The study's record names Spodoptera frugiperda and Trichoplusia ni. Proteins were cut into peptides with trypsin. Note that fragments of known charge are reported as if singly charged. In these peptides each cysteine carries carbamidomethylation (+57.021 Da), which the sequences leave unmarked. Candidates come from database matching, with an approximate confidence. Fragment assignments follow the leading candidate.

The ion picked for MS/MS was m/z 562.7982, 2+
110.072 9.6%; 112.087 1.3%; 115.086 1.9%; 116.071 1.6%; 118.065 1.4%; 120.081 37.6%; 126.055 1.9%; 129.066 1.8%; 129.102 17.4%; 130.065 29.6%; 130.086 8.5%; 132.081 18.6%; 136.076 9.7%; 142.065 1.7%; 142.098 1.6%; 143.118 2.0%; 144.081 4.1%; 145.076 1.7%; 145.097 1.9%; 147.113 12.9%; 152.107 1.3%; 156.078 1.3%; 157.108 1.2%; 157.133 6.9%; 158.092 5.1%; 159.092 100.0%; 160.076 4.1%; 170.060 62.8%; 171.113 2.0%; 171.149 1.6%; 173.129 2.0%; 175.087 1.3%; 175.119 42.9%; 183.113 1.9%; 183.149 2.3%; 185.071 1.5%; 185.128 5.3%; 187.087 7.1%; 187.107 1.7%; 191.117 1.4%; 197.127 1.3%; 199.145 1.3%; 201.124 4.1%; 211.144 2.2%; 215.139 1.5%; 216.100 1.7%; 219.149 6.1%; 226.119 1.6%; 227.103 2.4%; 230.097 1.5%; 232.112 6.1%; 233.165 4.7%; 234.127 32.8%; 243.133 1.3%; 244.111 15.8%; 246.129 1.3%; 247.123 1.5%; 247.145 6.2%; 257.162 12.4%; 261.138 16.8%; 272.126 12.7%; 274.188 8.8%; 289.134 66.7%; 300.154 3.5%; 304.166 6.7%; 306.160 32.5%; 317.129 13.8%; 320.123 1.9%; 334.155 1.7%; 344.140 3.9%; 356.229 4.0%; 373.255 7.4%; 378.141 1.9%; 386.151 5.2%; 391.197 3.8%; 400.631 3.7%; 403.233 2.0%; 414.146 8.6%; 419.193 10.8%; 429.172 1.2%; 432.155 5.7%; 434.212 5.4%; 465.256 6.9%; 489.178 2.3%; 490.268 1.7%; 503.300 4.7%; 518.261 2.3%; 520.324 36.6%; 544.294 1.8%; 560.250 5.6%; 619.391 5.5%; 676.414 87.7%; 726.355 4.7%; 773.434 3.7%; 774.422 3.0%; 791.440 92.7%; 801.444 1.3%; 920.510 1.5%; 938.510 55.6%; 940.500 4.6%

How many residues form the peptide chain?
It contains 9 residues.

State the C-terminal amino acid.
Arginine, written R.

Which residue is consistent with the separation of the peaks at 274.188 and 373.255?
Observed difference: 99.067. Matching residue: valine (V). Residue mass: 99.068.

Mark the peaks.
R-NH3 immonium at 112.087 | F immonium at 120.081 | y(1)-H2O at 157.108 | y(1)-NH3 at 158.092 | W immonium at 159.092 | internal VV-CO at 171.149 | y(1) at 175.119 | internal VV at 199.145 | internal VF-CO at 219.149 | internal VF at 247.145 | y(2)-NH3 at 257.162 | internal DGV at 272.126 | y(2) at 274.188 | internal GVF at 304.166 | a(2) at 306.160 | internal FDG at 320.123 | b(2) at 334.155 | y(3)-NH3 at 356.229 | y(3) at 373.255 | internal GVFV at 403.233 | internal FDGV at 419.193 | y(4)-NH3 at 503.300 | y(4) at 520.324 | y(5) at 619.391 | y(6) at 676.414 | y(7)-H2O at 773.434 | y(7) at 791.440 | y(8) at 938.510

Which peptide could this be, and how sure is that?
WFDGVFVVR (almost certain)

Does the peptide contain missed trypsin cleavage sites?
It has none.

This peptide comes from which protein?
Adenylate kinase isoenzyme 6 homolog (LOC118272098, A0A9R0D8H6, Spodoptera frugiperda), residues 93 to 101; number of other genes with the same peptide: 1.

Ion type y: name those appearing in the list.
y1, y2, y3, y4, y5, y6, y7 and y8.

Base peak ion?
m/z 159.092 is assigned as W immonium, that is, the immonium ion of tryptophan.